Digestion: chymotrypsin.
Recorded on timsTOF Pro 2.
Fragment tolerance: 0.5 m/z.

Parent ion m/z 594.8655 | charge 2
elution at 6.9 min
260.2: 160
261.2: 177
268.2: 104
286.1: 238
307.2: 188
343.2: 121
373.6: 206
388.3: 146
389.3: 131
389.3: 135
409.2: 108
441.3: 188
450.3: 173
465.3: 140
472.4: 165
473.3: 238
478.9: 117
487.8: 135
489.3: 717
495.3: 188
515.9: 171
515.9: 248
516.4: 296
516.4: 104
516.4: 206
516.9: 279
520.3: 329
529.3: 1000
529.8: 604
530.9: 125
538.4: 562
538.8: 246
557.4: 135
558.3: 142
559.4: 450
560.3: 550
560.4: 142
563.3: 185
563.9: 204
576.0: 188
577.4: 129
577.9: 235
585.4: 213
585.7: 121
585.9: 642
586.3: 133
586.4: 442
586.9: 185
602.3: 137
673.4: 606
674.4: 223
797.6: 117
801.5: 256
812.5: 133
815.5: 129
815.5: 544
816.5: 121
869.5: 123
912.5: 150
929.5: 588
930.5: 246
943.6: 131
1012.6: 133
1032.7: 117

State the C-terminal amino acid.
Leucine or isoleucine (L/I)

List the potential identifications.
  ASSKDAIKKKL | confident, 99%

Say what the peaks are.
m/z 260.2: y2
m/z 388.3: y3
m/z 489.3: b5
m/z 515.9: y9++
m/z 516.4: y4
m/z 529.3: b10++
m/z 559.4: y10++
m/z 560.3: b6
m/z 585.9: p-H2O++
m/z 673.4: b7
m/z 674.4: b7 isotope
m/z 797.6: y7-H2O
m/z 801.5: b8
m/z 815.5: y7
m/z 816.5: y7 isotope
m/z 912.5: b9-NH3
m/z 929.5: b9
m/z 930.5: b9 isotope
m/z 943.6: y8
m/z 1012.6: y9-H2O

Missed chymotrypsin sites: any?
None.

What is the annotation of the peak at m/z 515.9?
m/z 515.9 represents y9++, namely the last 9 residues (SKDAIKKKL), charge 2+.